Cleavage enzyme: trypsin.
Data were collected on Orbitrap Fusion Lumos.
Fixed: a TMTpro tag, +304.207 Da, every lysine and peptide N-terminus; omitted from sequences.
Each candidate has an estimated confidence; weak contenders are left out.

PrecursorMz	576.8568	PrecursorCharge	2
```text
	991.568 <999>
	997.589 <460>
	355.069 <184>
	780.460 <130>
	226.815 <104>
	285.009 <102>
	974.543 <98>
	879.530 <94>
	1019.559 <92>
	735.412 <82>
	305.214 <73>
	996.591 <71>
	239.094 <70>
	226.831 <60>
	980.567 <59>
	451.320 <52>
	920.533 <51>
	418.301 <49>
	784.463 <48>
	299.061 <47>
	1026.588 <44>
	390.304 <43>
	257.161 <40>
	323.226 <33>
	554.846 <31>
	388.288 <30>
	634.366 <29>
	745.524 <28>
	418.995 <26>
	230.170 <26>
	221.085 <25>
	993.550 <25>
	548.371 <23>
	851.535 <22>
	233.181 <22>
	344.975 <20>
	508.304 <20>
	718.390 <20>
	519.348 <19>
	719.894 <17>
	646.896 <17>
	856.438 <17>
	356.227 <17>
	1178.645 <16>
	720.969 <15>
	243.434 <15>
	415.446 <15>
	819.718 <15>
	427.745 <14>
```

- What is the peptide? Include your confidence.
  ITGFGVVR
P(correct): 0.95

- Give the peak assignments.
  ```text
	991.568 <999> [?]
	997.589 <460> [?]
	355.069 <184> [?]
	780.460 <130> [b5]
	226.815 <104> [?]
	285.009 <102> [?]
	974.543 <98> [?]
	879.530 <94> [b6]
	1019.559 <92> [?]
	735.412 <82> [y7]
	305.214 <73> [whole tag]
	996.591 <71> [?]
	239.094 <70> [?]
	226.831 <60> [?]
	980.567 <59> [?]
	451.320 <52> [?]
	920.533 <51> [?]
	418.301 <49> [b1]
	784.463 <48> [?]
	299.061 <47> [?]
	1026.588 <44> [?]
	390.304 <43> [a1]
	257.161 <40> [y2-NH3]
	323.226 <33> [?]
	554.846 <31> [?]
	388.288 <30> [?]
	634.366 <29> [y6]
	745.524 <28> [?]
	418.995 <26> [?]
	230.170 <26> [?]
	221.085 <25> [?]
	993.550 <25> [?]
	548.371 <23> [a3]
	851.535 <22> [a6]
	233.181 <22> [?]
	344.975 <20> [?]
	508.304 <20> [?]
	718.390 <20> [y7-NH3]
	519.348 <19> [b2]
	719.894 <17> [?]
	646.896 <17> [?]
	856.438 <17> [?]
	356.227 <17> [y3-NH3]
	1178.645 <16> [?]
	720.969 <15> [?]
	243.434 <15> [?]
	415.446 <15> [?]
	819.718 <15> [?]
	427.745 <14> [?]
```

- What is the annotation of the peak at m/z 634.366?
  The peak at m/z 634.366 comes from y6, that is, the last 6 residues (GFGVVR), charge 1+.

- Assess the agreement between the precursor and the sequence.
  From the calculated m/z, 576.8566, an error of +0.3 ppm follows.